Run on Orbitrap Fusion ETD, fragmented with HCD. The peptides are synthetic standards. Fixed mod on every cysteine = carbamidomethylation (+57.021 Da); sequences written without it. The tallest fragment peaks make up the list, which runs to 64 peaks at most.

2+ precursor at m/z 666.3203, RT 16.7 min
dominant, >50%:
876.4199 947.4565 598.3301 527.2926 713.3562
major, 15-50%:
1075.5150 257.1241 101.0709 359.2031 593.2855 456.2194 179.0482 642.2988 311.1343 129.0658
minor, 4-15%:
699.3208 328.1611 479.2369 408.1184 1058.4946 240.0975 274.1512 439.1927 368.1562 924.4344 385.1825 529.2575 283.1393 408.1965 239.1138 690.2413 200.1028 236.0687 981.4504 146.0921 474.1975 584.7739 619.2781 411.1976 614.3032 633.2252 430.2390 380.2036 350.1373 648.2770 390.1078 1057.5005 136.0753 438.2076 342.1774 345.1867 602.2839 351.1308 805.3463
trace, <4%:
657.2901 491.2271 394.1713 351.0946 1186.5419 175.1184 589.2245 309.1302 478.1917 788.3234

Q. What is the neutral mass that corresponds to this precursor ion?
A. The calculation (m/z − 1.00728) × 2 returns 1330.626 Da.

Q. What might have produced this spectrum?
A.
* GAQQAYDAPAPSR	99%

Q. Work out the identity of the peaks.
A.
y8	876.4199
y9	947.4565
y6	598.3301
y5	527.2926
y7	713.3562
y10	1075.5150
b3	257.1241
a2	101.0709
y3	359.2031
y11-H2O^2	593.2855
b5	456.2194
b2	129.0658
AQQ internal	328.1611
y10-NH3	1058.4946
b3-NH3	240.0975
b5-NH3	439.1927
b4-NH3	368.1562
b4	385.1825
y10-H2O^2	529.2575
b3-H2O	239.1138
AQ internal	200.1028
b6	619.2781
y4	430.2390
AYD internal	350.1373
y10-H2O	1057.5005
imm. Y	136.0753
b5-H2O	438.2076
y3-NH3	342.1774
b8	805.3463
QQAY internal	491.2271
y11-NH3	1186.5419
y1	175.1184
QAYD internal	478.1917
b8-NH3	788.3234

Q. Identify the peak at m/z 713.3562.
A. m/z 713.3562 is due to y7, that is, the last 7 residues (DAPAPSR), charge 1+.

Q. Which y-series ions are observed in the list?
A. y1, y3, y4, y5, y6, y7, y8, y9 and y10.

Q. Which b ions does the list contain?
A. b2, b3, b4, b5, b6 and b8.

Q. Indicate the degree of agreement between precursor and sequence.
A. Against the calculated m/z of 666.3206, the error is -0.4 ppm.